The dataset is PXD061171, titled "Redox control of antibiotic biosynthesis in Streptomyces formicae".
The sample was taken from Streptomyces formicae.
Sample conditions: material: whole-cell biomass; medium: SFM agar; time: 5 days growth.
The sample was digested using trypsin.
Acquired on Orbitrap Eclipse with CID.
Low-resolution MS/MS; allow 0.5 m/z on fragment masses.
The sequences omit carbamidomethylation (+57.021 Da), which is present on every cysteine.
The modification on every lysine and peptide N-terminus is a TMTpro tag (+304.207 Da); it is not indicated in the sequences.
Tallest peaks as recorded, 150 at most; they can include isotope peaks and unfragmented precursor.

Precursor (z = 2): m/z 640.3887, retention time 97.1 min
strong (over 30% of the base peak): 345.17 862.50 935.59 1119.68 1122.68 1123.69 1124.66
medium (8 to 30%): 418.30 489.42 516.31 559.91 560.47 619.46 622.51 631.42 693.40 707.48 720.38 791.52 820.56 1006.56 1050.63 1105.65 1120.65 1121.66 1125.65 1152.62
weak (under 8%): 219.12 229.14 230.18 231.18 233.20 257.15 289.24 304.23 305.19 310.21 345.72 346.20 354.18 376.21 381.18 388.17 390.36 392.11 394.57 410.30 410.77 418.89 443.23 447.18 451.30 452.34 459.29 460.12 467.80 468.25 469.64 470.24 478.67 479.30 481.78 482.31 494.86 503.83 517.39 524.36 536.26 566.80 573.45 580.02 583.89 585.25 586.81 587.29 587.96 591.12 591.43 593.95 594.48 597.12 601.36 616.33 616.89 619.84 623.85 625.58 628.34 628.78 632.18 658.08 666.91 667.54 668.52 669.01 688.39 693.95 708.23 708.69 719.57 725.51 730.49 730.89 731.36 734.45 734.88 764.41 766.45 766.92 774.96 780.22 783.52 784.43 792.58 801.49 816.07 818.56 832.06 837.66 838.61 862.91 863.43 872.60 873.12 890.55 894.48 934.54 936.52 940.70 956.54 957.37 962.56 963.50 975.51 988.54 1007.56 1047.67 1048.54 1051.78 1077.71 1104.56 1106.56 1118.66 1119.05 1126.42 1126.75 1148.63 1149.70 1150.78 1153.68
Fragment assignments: y2-NH3 257.15, y3 345.17, a1 390.36, b1 418.30, y4-NH3 443.23, b2 489.42, b3 560.47, prec-H2O++ 631.42, b4 707.48, y6 720.38, y7 791.52, b5 820.56, y8 862.50, b6 935.59, b6 isotope 936.52, b7 1006.56, b7 isotope 1007.56, b8 1105.65, b8 isotope 1106.56
Proposed peptides:
- LAAFLDAVR: 99%
Modified residues: only the fixed ones; Mass error: +0.6 ppm; Share of listed intensity explained: 36%; Bond coverage: 8 of 8; Species: Streptomyces formicae; Residues the ladder does not order: none